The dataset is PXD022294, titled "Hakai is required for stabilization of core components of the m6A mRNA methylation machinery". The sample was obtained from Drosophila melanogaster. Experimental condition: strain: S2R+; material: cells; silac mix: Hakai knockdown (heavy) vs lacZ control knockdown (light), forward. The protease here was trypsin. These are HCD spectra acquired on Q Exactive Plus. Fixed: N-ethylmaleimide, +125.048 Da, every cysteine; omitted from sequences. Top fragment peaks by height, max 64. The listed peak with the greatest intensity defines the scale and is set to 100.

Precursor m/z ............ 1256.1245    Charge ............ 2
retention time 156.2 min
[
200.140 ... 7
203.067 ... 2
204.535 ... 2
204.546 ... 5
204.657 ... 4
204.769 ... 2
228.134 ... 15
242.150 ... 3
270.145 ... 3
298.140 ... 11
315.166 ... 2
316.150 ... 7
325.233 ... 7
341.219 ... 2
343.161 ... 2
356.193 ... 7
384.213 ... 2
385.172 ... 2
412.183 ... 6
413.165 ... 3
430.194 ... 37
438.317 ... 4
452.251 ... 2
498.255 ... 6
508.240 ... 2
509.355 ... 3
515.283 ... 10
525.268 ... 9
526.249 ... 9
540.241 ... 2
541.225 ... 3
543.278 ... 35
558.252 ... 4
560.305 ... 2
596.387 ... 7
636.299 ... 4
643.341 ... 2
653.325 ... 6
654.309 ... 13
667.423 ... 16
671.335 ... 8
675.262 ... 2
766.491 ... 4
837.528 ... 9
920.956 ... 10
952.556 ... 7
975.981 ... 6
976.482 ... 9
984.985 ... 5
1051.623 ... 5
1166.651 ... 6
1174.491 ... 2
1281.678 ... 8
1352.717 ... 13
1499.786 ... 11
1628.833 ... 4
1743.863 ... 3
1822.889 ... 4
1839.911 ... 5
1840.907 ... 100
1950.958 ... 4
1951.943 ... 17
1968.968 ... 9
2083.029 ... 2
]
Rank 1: DSINIQPDEFADDVDAVASALGLK(+8) (prob. 99%)
Mods: a heavy SILAC label on K24
Formula: C102[13C]6H171N25[15N]2O41
Calculated mass: 2510.2268 Da
Matched intensity: 89%
Bond coverage: 20 of 23
From protein: Nuclear protein localization protein 4 homolog (Npl4, Q9VBP9)
Peak labels:
[
200.140 ... 7 [int. IN-CO]
203.067 ... 2 [b2]
204.535 ... 2 [?]
204.546 ... 5 [?]
204.657 ... 4 [?]
204.769 ... 2 [?]
228.134 ... 15 [int. IN]
242.150 ... 3 [int. IQ]
270.145 ... 3 [?]
298.140 ... 11 [b3-H2O]
315.166 ... 2 [int. SIN]
316.150 ... 7 [b3]
325.233 ... 7 [y3]
341.219 ... 2 [int. INI]
343.161 ... 2 [?]
356.193 ... 7 [int. NIQ]
384.213 ... 2 [?]
385.172 ... 2 [?]
412.183 ... 6 [b4-H2O]
413.165 ... 3 [b4-NH3]
430.194 ... 37 [b4]
438.317 ... 4 [y4]
452.251 ... 2 [?]
498.255 ... 6 [?]
508.240 ... 2 [?]
509.355 ... 3 [y5]
515.283 ... 10 [a5]
525.268 ... 9 [b5-H2O]
526.249 ... 9 [b5-NH3]
540.241 ... 2 [?]
541.225 ... 3 [?]
543.278 ... 35 [b5]
558.252 ... 4 [?]
560.305 ... 2 [?]
596.387 ... 7 [y6]
636.299 ... 4 [?]
643.341 ... 2 [a6]
653.325 ... 6 [b6-H2O]
654.309 ... 13 [b6-NH3]
667.423 ... 16 [y7]
671.335 ... 8 [b6]
675.262 ... 2 [int. PDEFAD]
766.491 ... 4 [y8]
837.528 ... 9 [y9]
920.956 ... 10 [y18++]
952.556 ... 7 [y10]
975.981 ... 6 [y19-H2O++]
976.482 ... 9 [y19-NH3++]
984.985 ... 5 [y19++]
1051.623 ... 5 [y11]
1166.651 ... 6 [y12]
1174.491 ... 2 [?]
1281.678 ... 8 [y13]
1352.717 ... 13 [y14]
1499.786 ... 11 [y15]
1628.833 ... 4 [y16]
1743.863 ... 3 [y17]
1822.889 ... 4 [y18-H2O]
1839.911 ... 5 [?]
1840.907 ... 100 [y18]
1950.958 ... 4 [y19-H2O]
1951.943 ... 17 [y19-NH3]
1968.968 ... 9 [y19]
2083.029 ... 2 [?]
]